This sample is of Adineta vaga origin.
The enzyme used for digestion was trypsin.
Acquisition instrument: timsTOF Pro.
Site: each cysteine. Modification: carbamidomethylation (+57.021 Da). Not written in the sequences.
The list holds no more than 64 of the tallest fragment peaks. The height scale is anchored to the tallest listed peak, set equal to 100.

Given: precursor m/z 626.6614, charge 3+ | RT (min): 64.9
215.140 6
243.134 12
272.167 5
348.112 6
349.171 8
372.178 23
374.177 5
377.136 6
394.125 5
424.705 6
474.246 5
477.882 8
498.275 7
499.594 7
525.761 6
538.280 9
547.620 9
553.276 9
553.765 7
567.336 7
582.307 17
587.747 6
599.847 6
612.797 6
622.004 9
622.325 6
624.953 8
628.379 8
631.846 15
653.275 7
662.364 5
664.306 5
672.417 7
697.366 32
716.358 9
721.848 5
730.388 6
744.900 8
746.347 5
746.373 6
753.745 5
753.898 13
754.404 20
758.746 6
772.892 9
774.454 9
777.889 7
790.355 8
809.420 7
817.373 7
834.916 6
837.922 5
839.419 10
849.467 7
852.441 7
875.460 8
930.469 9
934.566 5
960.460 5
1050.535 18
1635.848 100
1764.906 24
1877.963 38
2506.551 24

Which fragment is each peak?
349.171 y_3 +DSK; 1050.535 y_9; 525.761 y_9++; 582.307 y_10++ +I; 631.846 y_11++ +V; 697.366 y_12++ +M; 753.898 y_13++ +I; 1635.848 y_14 +E; 1764.906 y_15 +E; 243.134 b_2 +IE; 372.178 b_3 +E; 744.900 y_13-H2O++; 809.420 y_14-H2O++; 215.140 a_2; 1877.963 precursor; 374.177 int. EIM; 394.125 int. YDD; 754.404 y_13++ isotope

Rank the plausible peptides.
- IEEIMVIGRPLYDDSK: near certain, 99%